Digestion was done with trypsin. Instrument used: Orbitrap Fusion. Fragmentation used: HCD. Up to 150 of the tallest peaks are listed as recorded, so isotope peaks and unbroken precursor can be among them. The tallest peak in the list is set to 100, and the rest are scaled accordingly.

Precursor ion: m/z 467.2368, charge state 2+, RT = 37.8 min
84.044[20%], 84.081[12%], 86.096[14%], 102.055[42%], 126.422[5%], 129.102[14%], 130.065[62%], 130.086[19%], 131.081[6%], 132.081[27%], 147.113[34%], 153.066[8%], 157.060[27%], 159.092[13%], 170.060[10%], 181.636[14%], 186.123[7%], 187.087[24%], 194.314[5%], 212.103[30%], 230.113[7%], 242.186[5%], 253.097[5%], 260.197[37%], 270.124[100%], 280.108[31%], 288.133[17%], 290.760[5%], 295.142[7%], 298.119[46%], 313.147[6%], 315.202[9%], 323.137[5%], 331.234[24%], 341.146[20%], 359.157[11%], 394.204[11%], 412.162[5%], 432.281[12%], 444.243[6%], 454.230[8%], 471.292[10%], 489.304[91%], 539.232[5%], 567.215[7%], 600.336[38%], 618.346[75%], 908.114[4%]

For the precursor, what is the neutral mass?
A neutral mass of 932.459 Da follows from (m/z − 1.00728) × 2.

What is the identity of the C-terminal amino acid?
Lysine, K.

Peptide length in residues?
Residue count: 8.

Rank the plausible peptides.
EWEGTALK
Confidence: firm
Lower-ranked matches: none close

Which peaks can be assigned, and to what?
m/z 147.113: y1
m/z 260.197: y2
m/z 331.234: y3
m/z 432.281: y4
m/z 489.304: y5
m/z 618.346: y6
m/z 129.102: y1-H2O
m/z 130.086: y1-NH3
m/z 242.186: y2-H2O
m/z 471.292: y5-H2O
m/z 600.336: y6-H2O
m/z 394.204: y7-NH3²⁺
m/z 298.119: b2-H2O
m/z 102.055: a1
m/z 288.133: a2
m/z 212.103: internal-GTA-H2O
m/z 230.113: internal-GTA
m/z 359.157: internal-EGTA
m/z 84.044: immonium E-H2O
m/z 84.081: immonium K-NH3
m/z 86.096: immonium L/I
m/z 159.092: immonium W